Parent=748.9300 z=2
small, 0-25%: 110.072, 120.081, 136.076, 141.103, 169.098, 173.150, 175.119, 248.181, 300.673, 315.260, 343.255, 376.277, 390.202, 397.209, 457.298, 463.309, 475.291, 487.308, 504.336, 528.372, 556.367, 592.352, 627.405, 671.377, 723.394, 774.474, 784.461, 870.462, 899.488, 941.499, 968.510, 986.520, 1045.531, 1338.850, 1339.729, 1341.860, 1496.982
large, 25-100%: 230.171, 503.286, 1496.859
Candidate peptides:
1. [TMT6plex]-LNVAFMESK[TMT6plex]	0.99
Mods: a TMT 6/10/11-plex tag on the N-terminus and a TMT 6/10/11-plex tag on K9
Theoretical neutral mass: 1495.8474 Da
Mass error: -1.3 ppm
Share of listed intensity explained: 52%
Bond coverage: 8 of 8
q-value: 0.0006
Precursor neutral mass: 1495.845 Da
Order not fixed by the main ion series: none
Peak annotations: imm F (120.081) | intact tag (230.171) | a1 (315.260) | b1 (343.255) | y1 (376.277) | b2 (457.298) | y2 (463.309) | a3 (528.372) | b3 (556.367) | y3 (592.352) | b4 (627.405) | y4 (723.394) | b5 (774.474) | y5 (870.462) | y6 (941.499) | prec (1496.859)

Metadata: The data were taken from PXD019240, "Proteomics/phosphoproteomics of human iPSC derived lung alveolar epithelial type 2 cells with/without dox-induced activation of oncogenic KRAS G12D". Taxonomy: Homo sapiens. The sample: strain: iPSC line with NKX2-1 GFP and SFTPC tdTomato reporters; material: iPSC-derived alveolar epithelial type 2 cells; genotype: doxycycline-inducible KRAS G12D in AAVS1; extract: whole proteome; tmt mix: doxycycline vs vehicle. Enzyme: trypsin. Acquisition was done on Q Exactive HF-X. The peak lists were processed by MaxQuant, which moves fragments of known charge to their 1+ m/z.